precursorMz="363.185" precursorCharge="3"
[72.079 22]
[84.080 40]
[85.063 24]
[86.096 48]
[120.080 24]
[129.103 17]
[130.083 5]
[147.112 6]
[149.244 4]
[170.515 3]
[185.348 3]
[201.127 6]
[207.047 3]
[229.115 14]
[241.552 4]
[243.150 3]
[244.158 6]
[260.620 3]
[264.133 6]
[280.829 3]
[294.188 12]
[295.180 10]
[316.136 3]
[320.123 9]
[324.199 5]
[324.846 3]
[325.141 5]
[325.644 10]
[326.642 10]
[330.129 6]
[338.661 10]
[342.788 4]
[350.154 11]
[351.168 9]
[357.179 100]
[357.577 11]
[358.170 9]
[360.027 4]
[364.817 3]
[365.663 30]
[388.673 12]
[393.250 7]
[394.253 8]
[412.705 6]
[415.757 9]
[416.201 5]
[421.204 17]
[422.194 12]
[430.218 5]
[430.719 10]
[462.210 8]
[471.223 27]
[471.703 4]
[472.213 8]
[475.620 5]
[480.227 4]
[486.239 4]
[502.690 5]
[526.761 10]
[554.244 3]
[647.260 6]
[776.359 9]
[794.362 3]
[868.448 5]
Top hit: no peptide assigned

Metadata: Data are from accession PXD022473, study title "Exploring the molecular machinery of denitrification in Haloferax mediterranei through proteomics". The sample was taken from Haloferax mediterranei ATCC 33500. Sample conditions: strain: R-4 (ATCC 33500); material: membrane fraction (detergent micelles); genotype: wild type; treatment: anaerobic with 50 mM nitrate (denitrifying); time: 6 days anaerobic incubation; medium: 20% salt water with 0.5% yeast extract; extract: Triton X-100 solubilised membrane proteins; method: reversed-phase peptide LC, positive ESI QTOF, Auto MS/MS. Digestion: trypsin. Fragment ions were generated by CID.